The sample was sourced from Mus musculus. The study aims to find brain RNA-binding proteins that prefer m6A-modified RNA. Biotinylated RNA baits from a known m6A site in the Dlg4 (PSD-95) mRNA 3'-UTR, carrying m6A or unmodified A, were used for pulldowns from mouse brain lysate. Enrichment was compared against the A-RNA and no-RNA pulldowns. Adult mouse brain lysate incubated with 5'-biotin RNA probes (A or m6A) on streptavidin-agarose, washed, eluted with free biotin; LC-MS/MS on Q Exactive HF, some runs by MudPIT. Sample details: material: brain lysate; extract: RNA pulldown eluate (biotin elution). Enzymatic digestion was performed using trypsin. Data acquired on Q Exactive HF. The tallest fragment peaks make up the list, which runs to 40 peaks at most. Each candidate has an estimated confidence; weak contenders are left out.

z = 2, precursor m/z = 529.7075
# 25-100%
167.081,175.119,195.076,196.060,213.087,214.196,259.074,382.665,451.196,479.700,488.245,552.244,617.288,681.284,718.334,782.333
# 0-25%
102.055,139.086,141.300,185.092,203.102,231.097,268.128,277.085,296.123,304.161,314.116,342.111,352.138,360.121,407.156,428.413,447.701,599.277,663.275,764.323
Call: EM[Oxidation]TETM[Oxidation]ER
Match probability: 99%
Formula: C39H67N11O19S2; Precursor error: -4.9 ppm; Explained intensity: 65%; Protein match: Unconventional myosin-Va (Myo5a, Q99104); Neutral mass: 1057.400 Da; Stretches of unproven order: E1-M2
Labelled peaks: y6-CH4SO+ (718.334); y4+ (552.244); y6+ (782.333); b2-H2O+ (259.074); y5+ (681.284); b2-CH4SO+ (213.087); y4-CH4SO+ (488.245); y1+ (175.119); y6-H2O++ (382.665); y3+ (451.196); y5-CH4SO+ (617.288); b3-H2O+ (360.121); y2+ (304.161); y6-H2O+ (764.323); y5-H2O+ (663.275); int. TE (231.097); b2+ (277.085); int. TE-CO (203.102); a1+ (102.055)